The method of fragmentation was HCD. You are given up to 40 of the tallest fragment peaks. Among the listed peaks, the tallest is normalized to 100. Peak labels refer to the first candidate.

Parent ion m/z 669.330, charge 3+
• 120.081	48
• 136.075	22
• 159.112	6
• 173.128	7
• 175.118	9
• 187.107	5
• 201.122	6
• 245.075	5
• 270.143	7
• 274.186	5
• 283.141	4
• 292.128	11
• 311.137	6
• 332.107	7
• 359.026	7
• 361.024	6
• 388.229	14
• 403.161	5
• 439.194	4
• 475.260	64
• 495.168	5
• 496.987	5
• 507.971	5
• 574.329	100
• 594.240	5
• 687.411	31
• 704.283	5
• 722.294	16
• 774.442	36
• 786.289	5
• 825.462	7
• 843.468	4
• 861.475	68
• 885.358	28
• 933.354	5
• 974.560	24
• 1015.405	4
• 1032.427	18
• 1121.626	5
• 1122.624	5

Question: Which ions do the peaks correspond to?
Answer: {"y1 +R": 175.118, "y2 +V": 274.186, "y3 +N": 388.229, "y4 +S": 475.260, "y5 +V": 574.329, "y6 +L": 687.411, "y7 +S": 774.442, "y8 +S": 861.475, "y9 +L": 974.560, "y10 +F": 1121.626, "b2 +VS": 187.107, "b5 +DEY": 594.240, "b6 +Q": 722.294, "b7 +Y": 885.358, "b8 +F": 1032.427, "y8-H2O": 843.468, "b6-H2O": 704.283, "b8-NH3": 1015.405, "a2": 159.112, "int(LS-CO)": 173.128, "int(LS)": 201.122, "int(DE)": 245.075, "int(YF-CO)": 283.141, "int(YQ)": 292.128, "int(YF)": 311.137, "int(SDE)": 332.107, "int(QYF)": 439.194, "int(SDEY)": 495.168, "immonium F": 120.081, "immonium Y": 136.075, "y10 isotope": 1122.624}

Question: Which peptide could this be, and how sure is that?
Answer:
1) VSDEYQYFLSSLVSNVR (99%)

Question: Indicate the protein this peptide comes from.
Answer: DNA-directed primase/polymerase protein (PRIMPOL, Q96LW4), residues 320 to 336.

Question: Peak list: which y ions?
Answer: y1, y2, y3, y4, y5, y6, y7, y8, y9 and y10.